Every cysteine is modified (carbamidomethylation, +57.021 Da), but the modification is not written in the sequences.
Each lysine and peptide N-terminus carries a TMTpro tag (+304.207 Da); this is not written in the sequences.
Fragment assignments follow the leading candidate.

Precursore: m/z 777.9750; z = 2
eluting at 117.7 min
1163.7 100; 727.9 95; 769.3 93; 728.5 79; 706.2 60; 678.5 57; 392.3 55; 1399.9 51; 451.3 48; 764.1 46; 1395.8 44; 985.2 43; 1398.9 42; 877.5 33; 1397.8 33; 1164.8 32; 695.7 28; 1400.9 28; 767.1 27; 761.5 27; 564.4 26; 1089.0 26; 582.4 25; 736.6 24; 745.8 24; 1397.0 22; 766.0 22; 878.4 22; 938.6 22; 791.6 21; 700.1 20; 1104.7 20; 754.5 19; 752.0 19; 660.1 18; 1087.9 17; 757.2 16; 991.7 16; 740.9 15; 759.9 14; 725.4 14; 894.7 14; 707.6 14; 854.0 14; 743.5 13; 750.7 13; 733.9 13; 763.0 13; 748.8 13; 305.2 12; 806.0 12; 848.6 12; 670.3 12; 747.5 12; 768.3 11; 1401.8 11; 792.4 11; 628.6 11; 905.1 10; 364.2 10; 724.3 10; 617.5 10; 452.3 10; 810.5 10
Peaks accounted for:
* 451.3 = y1
* 564.4 = y2
* 678.5 = y3
* 791.6 = y4
* 938.6 = y5
* 1163.7 = y7
* 582.4 = y7++
* 392.3 = b1
* 617.5 = b3
* 877.5 = b5
* 991.7 = b6
* 1104.7 = b7
* 747.5 = b4-NH3
* 364.2 = a1
* 769.3 = precursor-H2O++
* 452.3 = y1 isotope
* 792.4 = y4 isotope
* 878.4 = b5 isotope
* 1164.8 = y7 isotope
Plausible peptides:
1. SPQFINLK (high, 99%)
Mods: only the fixed ones | Mass error: -4.6 ppm | Bond coverage: 6 of 7 | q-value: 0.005 | Species: Homo sapiens | Precursor neutral mass: 1553.935 Da | Order not fixed by the main ion series: P2-Q3

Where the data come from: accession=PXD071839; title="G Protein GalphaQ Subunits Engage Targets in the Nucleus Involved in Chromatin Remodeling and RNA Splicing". The sample is from Homo sapiens. Conditions of this sample: strain: HEK293A; material: cells; extract: streptavidin pulldown of biotinylated proteins; multiplexed conditions: Galphaq(Q209L)-TurboID, Galphaq(wild type)-TurboID, TurboID-CaaX control. The proteins were cleaved with trypsin. Spectra were recorded on Orbitrap Fusion using CID fragmentation. Fragment tolerance: 0.5 m/z.